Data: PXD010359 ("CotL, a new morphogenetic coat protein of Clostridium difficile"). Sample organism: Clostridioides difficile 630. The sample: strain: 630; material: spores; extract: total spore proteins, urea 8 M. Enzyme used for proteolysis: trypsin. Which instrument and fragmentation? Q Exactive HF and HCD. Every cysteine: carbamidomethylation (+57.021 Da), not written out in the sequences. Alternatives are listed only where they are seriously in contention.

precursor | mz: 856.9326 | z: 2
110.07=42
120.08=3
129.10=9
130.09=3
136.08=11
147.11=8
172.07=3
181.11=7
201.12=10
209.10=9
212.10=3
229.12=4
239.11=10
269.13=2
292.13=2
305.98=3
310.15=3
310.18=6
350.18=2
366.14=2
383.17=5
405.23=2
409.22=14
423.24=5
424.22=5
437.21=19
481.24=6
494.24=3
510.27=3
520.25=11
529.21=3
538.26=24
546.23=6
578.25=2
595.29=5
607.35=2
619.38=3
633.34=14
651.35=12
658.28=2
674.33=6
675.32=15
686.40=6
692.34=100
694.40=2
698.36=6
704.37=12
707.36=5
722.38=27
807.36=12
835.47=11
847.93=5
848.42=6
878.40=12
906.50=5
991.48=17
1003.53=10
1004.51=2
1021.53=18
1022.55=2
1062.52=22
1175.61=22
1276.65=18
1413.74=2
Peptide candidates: {"DIAHTLALADPNGNYK": "secure, 99%"}
Chemical formula: C75H117N21O25 | Monoisotopic mass: 1711.8529 Da | Mass error: -1.3 ppm | Share of listed intensity explained: 92% | Backbone bonds with an ion: 14 of 15 | Organism: Clostridioides difficile | Residues the ladder does not order: D1-I2
Peak identities: {"692.34": "y_6", "110.07": "H immonium", "722.38": "b_7", "538.26": "b_5", "1062.52": "y_10", "1175.61": "y_11", "437.21": "b_4", "1021.53": "b_10", "1276.65": "y_12", "991.48": "y_9", "675.32": "y_6-NH3", "409.22": "a_4", "633.34": "b_6-H2O", "704.37": "b_7-H2O", "807.36": "y_7", "878.40": "y_8", "651.35": "b_6", "520.25": "b_5-H2O", "835.47": "b_8", "136.08": "Y immonium", "1003.53": "b_10-H2O", "239.11": "internal HT", "201.12": "a_2", "209.10": "internal AH", "129.10": "y_1-H2O", "147.11": "y_1", "181.11": "internal AH-CO", "848.42": "precursor-NH3++", "698.36": "y_13-H2O++", "546.23": "internal PNGNY", "481.24": "y_4", "310.18": "y_2", "423.24": "internal IAHT", "383.17": "internal PNGN", "847.93": "precursor-H2O++", "707.36": "y_13++", "906.50": "b_9", "424.22": "y_3", "595.29": "y_5", "229.12": "b_2", "212.10": "internal PN", "130.09": "y_1-NH3", "172.07": "internal NG", "510.27": "a_5", "269.13": "internal PNG", "578.25": "y_5-NH3", "1413.74": "y_13"}